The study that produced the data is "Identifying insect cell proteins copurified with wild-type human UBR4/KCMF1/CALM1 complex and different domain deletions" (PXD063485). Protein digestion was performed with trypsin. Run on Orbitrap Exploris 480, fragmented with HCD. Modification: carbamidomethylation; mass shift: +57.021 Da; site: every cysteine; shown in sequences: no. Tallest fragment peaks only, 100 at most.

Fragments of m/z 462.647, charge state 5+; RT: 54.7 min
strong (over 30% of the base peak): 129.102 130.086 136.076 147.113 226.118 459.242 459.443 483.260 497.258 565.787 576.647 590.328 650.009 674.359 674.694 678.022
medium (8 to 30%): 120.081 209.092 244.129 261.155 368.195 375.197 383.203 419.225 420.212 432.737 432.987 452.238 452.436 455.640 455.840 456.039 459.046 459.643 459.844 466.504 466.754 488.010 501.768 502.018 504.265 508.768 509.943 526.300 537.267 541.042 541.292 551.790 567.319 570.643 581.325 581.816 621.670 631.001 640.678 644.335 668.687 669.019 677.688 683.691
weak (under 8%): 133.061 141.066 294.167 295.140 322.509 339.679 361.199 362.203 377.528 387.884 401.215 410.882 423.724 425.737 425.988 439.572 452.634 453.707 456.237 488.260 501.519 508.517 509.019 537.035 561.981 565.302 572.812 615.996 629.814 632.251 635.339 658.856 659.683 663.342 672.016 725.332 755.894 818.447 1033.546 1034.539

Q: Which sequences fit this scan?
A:
  MARYRAPFHQLRISYGTNK (prob. 99%)

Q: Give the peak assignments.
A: {"147.113": "y(1)", "261.155": "y(2)", "362.203": "y(3)", "419.225": "y(4)", "526.300": "y(9)²⁺", "590.328": "y(10)²⁺", "658.856": "y(11)²⁺", "439.572": "y(11)³⁺", "339.679": "b(5)²⁺", "375.197": "b(6)²⁺", "423.724": "b(7)²⁺", "497.258": "b(8)²⁺", "565.787": "b(9)²⁺", "377.528": "b(9)³⁺", "629.814": "b(10)²⁺", "420.212": "b(10)³⁺", "509.943": "b(12)³⁺", "576.647": "b(14)³⁺", "631.001": "b(15)³⁺", "650.009": "b(16)³⁺", "683.691": "b(17)³⁺", "129.102": "y(1)-H2O", "130.086": "y(1)-NH3", "244.129": "y(2)-NH3", "401.215": "y(4)-H2O", "581.325": "y(10)-H2O²⁺", "581.816": "y(10)-NH3²⁺", "755.894": "b(12)-NH3²⁺", "459.046": "parent-H2O⁵⁺", "459.242": "parent-NH3⁵⁺", "488.260": "int. YRAP", "120.081": "immonium F", "136.076": "immonium Y", "459.443": "parent-NH3⁵⁺ isotope", "459.643": "parent-NH3⁵⁺ 2nd isotope", "459.844": "parent-NH3⁵⁺ 3rd isotope"}